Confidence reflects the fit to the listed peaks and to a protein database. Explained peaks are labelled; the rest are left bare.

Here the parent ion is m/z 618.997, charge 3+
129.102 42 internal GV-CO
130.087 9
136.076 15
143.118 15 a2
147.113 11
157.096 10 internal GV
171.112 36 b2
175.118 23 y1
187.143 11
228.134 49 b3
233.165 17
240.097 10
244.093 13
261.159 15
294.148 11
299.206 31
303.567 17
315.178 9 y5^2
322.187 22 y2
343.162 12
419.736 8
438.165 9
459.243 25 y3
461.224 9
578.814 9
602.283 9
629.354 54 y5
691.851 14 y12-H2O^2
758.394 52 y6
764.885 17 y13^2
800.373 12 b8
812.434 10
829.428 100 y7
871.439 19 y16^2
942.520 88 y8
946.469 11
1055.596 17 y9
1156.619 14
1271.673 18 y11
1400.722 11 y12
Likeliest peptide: IGGVQQ(+0.98)DTILAEGLHFR (moderate) or IGGVQ(+0.98)QDTILAEGLHFR (very low)
The doubt is over which residue is modified.
Protein match: Prohibitin-2 (PHB2, Q2HJ97); Protein positions: 55-71; Observed mass: 1853.969 Da

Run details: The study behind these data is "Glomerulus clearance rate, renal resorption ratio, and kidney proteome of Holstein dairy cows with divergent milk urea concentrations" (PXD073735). Taxonomy: Bos taurus. The sample: strain: German Holstein; material: kidney cortex and medulla; medium: total mixed ration, 15% crude protein. Digested with trypsin. Measurements were performed with Q Exactive HF as the instrument.